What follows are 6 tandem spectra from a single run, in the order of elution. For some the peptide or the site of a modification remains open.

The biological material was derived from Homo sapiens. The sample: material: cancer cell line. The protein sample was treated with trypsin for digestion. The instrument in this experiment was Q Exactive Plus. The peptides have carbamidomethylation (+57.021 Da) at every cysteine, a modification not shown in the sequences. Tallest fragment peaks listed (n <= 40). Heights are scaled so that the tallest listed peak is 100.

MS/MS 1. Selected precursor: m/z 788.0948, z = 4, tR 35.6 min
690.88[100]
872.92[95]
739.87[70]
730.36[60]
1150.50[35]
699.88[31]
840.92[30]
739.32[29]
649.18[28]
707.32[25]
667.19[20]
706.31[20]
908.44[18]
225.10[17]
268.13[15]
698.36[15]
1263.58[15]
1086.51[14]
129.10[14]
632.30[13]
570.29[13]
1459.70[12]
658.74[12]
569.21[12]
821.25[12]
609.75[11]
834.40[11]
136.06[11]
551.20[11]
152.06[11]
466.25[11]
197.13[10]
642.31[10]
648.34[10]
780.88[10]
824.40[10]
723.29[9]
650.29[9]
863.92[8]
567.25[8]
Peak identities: 706.31 is y6, 834.40 is y7, 1150.50 is y11, 1263.58 is y12, 632.30 is y12 2+, 1459.70 is y14, 730.36 is y14 2+, 780.88 is y15 2+, 824.40 is y16 2+, 872.92 is y17 2+, 908.44 is y18 2+, 225.10 is b2, 667.19 is b6, 129.10 is y1-H2O, 642.31 is y6-CH4SO, 1086.51 is y11-CH4SO, 698.36 is y14-CH4SO 2+, 840.92 is y17-CH4SO 2+, 863.92 is y17-H2O 2+, 569.21 is b6-H3PO4, 649.18 is b6-H2O, 723.29 is b8-H3PO4, 658.74 is b14-H2O 2+, 197.13 is int PV
Candidate peptides:
- SHMS[Phospho]GSPGPGGSNTAPSTPVIGGSDKPGM[Oxidation]EEK 50%
- SHMSGS[Phospho]PGPGGSNTAPSTPVIGGSDKPGM[Oxidation]EEK 35%
The doubt is over which residue is modified.

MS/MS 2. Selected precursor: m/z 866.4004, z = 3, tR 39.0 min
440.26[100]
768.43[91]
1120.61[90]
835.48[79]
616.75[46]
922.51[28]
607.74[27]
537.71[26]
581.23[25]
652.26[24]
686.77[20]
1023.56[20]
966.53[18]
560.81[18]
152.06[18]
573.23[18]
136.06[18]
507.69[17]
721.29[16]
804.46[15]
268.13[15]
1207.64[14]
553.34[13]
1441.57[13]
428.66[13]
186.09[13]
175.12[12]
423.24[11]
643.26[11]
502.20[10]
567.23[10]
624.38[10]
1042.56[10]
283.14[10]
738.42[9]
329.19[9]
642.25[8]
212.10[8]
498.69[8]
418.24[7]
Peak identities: 175.12 is y1, 440.26 is y4, 553.34 is y5, 624.38 is y6, 738.42 is y7, 835.48 is y8, 418.24 is y8 2+, 922.51 is y9, 1023.56 is y10, 1120.61 is y11, 560.81 is y11 2+, 1207.64 is y12, 507.69 is b9 2+, 581.23 is b10 2+, 616.75 is b11 2+, 652.26 is b12 2+, 423.24 is y4-NH3, 498.69 is b9-H2O 2+, 607.74 is b11-H2O 2+, 643.26 is b12-H2O 2+, 686.77 is b13-H2O 2+, 186.09 is int NA, 212.10 is int PN, 283.14 is int PNA
Candidate peptides:
- ASPGHS[Phospho]PHYFAASSPTSPNALPPAR 50%
- AS[Phospho]PGHSPHYFAASSPTSPNALPPAR 25%
- ASPGHSPHY[Phospho]FAASSPTSPNALPPAR 20%
The doubt is over which residue is modified.

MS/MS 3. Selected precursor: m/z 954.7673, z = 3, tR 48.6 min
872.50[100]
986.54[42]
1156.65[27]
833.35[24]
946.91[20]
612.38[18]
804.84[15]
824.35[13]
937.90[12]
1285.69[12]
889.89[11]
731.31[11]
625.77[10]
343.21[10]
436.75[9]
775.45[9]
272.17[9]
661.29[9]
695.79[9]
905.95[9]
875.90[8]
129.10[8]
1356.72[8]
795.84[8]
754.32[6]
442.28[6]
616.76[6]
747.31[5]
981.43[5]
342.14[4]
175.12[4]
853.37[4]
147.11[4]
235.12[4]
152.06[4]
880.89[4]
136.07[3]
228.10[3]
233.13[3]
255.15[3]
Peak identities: 175.12 is y1, 272.17 is y2, 343.21 is y3, 442.28 is y4, 612.38 is y6, 775.45 is y7, 872.50 is y8, 436.75 is y8 2+, 986.54 is y9, 1156.65 is y11, 1285.69 is y12, 1356.72 is y13, 255.15 is y2-NH3, 228.10 is b3-H3PO4, 342.14 is b5-H3PO4, 981.43 is b11-H3PO4, 625.77 is b14-H3PO4 2+, 661.29 is b15-H3PO4 2+, 804.84 is b18-H3PO4 2+, 833.35 is b19-H3PO4 2+, 889.89 is b20-H3PO4 2+, 946.91 is b21-H3PO4 2+, 235.12 is int HP
Candidate peptides:
- TGS[Phospho]GGPGNHPHGPDASAEGLNPYGLVAPR 80%
- T[Phospho]GSGGPGNHPHGPDASAEGLNPYGLVAPR 20%
The doubt is over which residue is modified.

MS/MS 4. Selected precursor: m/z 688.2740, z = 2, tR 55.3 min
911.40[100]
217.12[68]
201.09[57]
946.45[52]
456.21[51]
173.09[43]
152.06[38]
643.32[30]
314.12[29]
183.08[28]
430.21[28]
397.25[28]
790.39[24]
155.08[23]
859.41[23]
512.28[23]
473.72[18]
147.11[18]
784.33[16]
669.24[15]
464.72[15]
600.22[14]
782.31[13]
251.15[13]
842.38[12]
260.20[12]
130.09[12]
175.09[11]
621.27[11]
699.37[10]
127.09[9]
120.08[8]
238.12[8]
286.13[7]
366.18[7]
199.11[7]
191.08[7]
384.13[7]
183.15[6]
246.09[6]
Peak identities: 147.11 is y1, 260.20 is y2, 397.25 is y3, 512.28 is y4, 643.32 is y5, 790.39 is y6, 201.09 is b2, 130.09 is y1-NH3, 859.41 is y7-H3PO4, 430.21 is y7-H3PO4 2+, 946.45 is y8-H3PO4, 473.72 is y8-H3PO4 2+, 183.08 is b2-H2O, 314.12 is b3-H2O, 173.09 is a2, 251.15 is int HL, 366.18 is int DHL, 384.13 is int MDH, 120.08 is imm(F)
Candidate peptides:
- EAMSS[Phospho]FMDHLK 98%

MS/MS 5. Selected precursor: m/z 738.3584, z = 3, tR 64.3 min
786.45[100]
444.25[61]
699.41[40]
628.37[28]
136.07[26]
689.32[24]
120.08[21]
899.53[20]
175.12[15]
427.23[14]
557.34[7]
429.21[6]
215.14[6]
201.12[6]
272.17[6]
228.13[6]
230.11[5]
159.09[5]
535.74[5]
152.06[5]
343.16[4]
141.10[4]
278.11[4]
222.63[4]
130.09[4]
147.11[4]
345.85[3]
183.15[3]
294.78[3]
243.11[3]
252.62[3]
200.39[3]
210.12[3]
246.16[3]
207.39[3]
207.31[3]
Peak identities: 175.12 is y1, 444.25 is y4, 222.63 is y4 2+, 557.34 is y5, 628.37 is y6, 699.41 is y7, 786.45 is y8, 899.53 is y9, 278.11 is b2, 427.23 is y4-NH3, 689.32 is b7-H3PO4, 201.12 is int LS, 228.13 is int LN, 230.11 is int TAG, 243.11 is int NQ, 343.16 is int DLN, 136.07 is imm(Y)
Candidate peptides:
- YNS[Phospho]TAGIGDLNQLSAAIPATR 60%
- YNST[Phospho]AGIGDLNQLSAAIPATR 30%
The doubt is over which residue is modified.

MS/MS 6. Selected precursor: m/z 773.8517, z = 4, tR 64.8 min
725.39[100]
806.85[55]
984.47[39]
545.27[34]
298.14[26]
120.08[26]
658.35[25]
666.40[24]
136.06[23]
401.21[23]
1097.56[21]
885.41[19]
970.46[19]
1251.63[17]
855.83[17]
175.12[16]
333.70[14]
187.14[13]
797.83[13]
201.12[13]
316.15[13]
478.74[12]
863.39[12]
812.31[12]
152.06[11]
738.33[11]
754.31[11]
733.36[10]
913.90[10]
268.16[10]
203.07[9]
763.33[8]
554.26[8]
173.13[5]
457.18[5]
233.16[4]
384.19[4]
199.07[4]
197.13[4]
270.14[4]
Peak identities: 175.12 is y1, 401.21 is y3, 545.27 is y5, 658.35 is y6, 812.31 is y14 2+, 855.83 is y15 2+, 203.07 is b2, 316.15 is b3, 885.41 is b8, 984.47 is b9, 1097.56 is b10, 384.19 is y3-NH3, 970.46 is y9-H3PO4, 554.26 is y10-H3PO4 2+, 763.33 is y14-H3PO4 2+, 806.85 is y15-H3PO4 2+, 863.39 is y16-H3PO4 2+, 913.90 is y17-H3PO4 2+, 298.14 is b3-H2O, 1251.63 is b12-H2O, 173.13 is int SL-CO, 201.12 is int SL, 457.18 is int DGHF, 120.08 is imm(F)
Candidate peptides:
- DSLLDGHFVLATLSDTDSHS[Phospho]QDLGSPER 95%